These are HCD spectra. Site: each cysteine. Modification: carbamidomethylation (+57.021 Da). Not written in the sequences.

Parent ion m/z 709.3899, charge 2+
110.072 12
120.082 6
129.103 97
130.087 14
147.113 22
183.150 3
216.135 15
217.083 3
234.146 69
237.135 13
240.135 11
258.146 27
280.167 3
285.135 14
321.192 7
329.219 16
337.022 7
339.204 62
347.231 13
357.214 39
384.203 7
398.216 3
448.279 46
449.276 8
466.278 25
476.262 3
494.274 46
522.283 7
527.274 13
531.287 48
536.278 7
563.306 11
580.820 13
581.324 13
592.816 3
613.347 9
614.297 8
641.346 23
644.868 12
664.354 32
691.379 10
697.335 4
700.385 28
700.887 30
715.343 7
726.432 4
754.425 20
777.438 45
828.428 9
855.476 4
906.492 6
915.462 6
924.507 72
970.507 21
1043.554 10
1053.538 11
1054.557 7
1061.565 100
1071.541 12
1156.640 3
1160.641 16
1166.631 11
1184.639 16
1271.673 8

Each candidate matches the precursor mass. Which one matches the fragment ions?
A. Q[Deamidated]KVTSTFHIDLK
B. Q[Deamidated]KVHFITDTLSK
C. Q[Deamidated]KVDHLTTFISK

Q[Deamidated]KVHFITDTLSK (B).

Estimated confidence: almost certain, 99%
Peak assignments: 147.113: y1 | 234.146: y2 | 347.231: y3 | 448.279: y4 | 563.306: y5 | 664.354: y6 | 777.438: y7 | 924.507: y8 | 1061.565: y9 | 531.287: y9++ | 1160.641: y10 | 580.820: y10++ | 644.868: y11++ | 258.146: b2 | 357.214: b3 | 494.274: b4 | 641.346: b5 | 754.425: b6 | 855.476: b7 | 970.507: b8 | 536.278: b9++ | 1184.639: b10 | 592.816: b10++ | 1271.673: b11 | 129.103: y1-H2O | 130.087: y1-NH3 | 216.135: y2-H2O | 906.492: y8-H2O | 1043.554: y9-H2O | 522.283: y9-H2O++ | 240.135: b2-H2O | 339.204: b3-H2O | 476.262: b4-H2O | 1053.538: b9-H2O | 527.274: b9-H2O++ | 1166.631: b10-H2O | 329.219: a3 | 466.278: a4 | 613.347: a5 | 726.432: a6 | 1156.640: a10 | 700.385: prec-H2O++ | 217.083: int. TD | 237.135: int. VH | 285.135: int. HF | 384.203: int. VHF | 110.072: Imm-H | 120.082: Imm-F | 581.324: y10++ isotope | 700.887: prec-H2O++ isotope